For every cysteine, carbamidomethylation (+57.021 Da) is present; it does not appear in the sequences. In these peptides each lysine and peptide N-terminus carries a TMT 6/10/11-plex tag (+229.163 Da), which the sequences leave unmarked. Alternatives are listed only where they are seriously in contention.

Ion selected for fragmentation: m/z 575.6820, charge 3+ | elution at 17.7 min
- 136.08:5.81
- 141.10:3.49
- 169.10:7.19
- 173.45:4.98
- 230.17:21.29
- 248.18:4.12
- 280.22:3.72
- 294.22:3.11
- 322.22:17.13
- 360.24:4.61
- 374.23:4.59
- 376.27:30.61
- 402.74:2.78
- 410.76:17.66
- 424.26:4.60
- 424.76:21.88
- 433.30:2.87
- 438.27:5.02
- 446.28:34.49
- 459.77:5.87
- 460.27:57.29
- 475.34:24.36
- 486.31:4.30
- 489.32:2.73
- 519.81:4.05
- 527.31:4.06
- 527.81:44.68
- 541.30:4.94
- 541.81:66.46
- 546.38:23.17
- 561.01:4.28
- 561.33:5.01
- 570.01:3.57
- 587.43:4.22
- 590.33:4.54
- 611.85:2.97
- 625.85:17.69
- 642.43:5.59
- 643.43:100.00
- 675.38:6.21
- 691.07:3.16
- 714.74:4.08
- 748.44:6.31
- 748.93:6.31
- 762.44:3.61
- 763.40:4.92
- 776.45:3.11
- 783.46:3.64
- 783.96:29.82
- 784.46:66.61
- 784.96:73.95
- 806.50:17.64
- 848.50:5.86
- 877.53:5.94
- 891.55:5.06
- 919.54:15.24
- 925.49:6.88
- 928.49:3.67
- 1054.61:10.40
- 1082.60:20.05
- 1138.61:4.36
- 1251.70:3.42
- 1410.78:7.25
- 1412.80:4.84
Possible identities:
#1 KCTAYPAVK | 99%
Precursor mass error: -1.3 ppm
Bonds covered: 8 of 8
Interpreted peaks:
* 136.08 = imm Y
* 141.10 = internal PA-CO
* 169.10 = internal PA
* 230.17 = whole tag
* 294.22 = b1²⁺
* 322.22 = y4²⁺
* 374.23 = b2²⁺
* 376.27 = y1
* 424.76 = b3²⁺
* 460.27 = b4²⁺
* 475.34 = y2
* 541.81 = b5²⁺
* 546.38 = y3
* 587.43 = b1
* 590.33 = b6²⁺
* 625.85 = b7²⁺
* 643.43 = y4
* 675.38 = b8²⁺
* 806.50 = y5
* 848.50 = b3
* 877.53 = y6
* 891.55 = a4
* 919.54 = b4
* 1054.61 = a5
* 1082.60 = b5
* 1138.61 = y8

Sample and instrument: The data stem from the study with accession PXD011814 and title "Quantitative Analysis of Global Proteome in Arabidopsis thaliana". The sample was obtained from Arabidopsis thaliana. Sample conditions: material: seedling. Digestion protease: trypsin. Instrument: Q Exactive; fragmentation: HCD.